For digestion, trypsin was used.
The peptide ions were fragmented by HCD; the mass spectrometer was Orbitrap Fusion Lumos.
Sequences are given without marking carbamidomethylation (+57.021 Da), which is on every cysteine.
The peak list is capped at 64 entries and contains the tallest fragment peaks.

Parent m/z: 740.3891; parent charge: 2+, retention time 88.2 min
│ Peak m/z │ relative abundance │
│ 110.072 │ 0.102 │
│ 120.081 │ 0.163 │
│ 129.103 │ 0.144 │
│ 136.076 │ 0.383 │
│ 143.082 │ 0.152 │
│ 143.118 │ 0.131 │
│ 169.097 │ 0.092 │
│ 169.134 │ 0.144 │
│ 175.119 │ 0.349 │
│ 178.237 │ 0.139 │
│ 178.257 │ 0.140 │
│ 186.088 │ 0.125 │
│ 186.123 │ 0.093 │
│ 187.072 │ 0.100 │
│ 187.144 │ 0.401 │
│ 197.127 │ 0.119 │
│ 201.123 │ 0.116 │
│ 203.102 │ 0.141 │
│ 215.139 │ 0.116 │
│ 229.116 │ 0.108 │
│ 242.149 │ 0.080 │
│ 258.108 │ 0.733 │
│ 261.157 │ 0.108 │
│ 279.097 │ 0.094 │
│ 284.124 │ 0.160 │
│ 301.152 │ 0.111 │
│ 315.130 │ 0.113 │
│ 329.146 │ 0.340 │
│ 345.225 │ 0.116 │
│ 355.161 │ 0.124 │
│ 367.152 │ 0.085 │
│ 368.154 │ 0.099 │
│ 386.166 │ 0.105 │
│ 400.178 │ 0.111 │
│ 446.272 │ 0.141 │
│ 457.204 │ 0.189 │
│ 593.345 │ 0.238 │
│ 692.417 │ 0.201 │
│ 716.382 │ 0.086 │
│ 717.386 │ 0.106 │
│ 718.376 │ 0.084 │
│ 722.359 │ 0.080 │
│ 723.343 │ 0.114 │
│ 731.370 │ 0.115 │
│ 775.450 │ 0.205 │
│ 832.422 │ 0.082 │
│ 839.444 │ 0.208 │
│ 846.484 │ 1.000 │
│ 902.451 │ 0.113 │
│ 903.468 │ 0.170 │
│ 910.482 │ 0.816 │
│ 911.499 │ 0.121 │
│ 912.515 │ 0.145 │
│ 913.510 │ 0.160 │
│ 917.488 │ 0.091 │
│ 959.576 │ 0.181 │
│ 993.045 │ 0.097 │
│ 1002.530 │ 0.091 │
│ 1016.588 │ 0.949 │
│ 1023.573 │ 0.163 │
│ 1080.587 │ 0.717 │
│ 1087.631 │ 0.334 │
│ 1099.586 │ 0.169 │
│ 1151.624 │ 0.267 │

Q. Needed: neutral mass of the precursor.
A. Applying (m/z − 1.00728) × 2 yields 1478.764 Da.

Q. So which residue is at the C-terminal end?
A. R = arginine.

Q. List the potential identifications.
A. AADAAGIAM[+15.9949]VFTGIR
P(correct): 99%

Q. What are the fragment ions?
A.
Imm-F 120.081
b2 143.082
y1 175.119
internal AGI 242.149
b3 258.108
a4 301.152
internal DAAG 315.130
b4 329.146
y3 345.225
y4 446.272
b6 457.204
y5 593.345
y7-CH4SO 775.450
y7 839.444
y8-CH4SO 846.484
y8 910.482
y10-CH4SO 1016.588
y9 1023.573
y10 1080.587
y11-CH4SO 1087.631
y11 1151.624